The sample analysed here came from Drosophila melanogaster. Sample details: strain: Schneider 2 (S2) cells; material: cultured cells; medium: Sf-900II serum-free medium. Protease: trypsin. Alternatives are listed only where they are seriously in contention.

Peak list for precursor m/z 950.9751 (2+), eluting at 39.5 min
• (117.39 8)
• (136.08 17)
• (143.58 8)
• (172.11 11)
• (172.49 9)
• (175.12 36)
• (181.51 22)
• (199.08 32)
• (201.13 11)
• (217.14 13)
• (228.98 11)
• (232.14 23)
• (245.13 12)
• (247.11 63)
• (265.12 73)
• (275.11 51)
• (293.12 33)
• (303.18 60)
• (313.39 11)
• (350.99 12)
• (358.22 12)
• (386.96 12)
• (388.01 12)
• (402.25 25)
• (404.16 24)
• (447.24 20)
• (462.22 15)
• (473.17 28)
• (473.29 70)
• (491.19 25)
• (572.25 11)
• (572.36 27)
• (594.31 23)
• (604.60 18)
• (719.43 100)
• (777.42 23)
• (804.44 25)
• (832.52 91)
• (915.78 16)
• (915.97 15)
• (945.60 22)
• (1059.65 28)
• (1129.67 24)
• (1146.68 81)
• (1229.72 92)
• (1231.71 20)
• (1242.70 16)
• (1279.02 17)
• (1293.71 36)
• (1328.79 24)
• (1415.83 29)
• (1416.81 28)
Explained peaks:
175.12 → y1
232.14 → y2
303.18 → y3
402.25 → y4
473.29 → y5
572.36 → y6
719.43 → y7
832.52 → y8
945.60 → y9
1059.65 → y10
1146.68 → y11
1293.71 → y12
293.12 → b2
1129.67 → y11-NH3
1229.72 → y12-CH4SO
1328.79 → y13-CH4SO
1415.83 → y14-CH4SO
275.11 → b2-H2O
404.16 → b3-H2O
491.19 → b4-H2O
265.12 → a2
247.11 → int(VM[Oxidation])
136.08 → immonium Y
Top hit: EYESVM[Oxidation]SNLIFVAVAGR (99%)
Precursor mass error: -2.3 ppm
Share of listed intensity explained: 69%
Cleavages seen: 13 of 16
Protein: Bifunctional phosphoribosylaminoimidazole carboxylase/phosphoribosylaminoimidazole succinocarboxamide synthetase (Paics, Q9I7S8)
Taxon: Drosophila melanogaster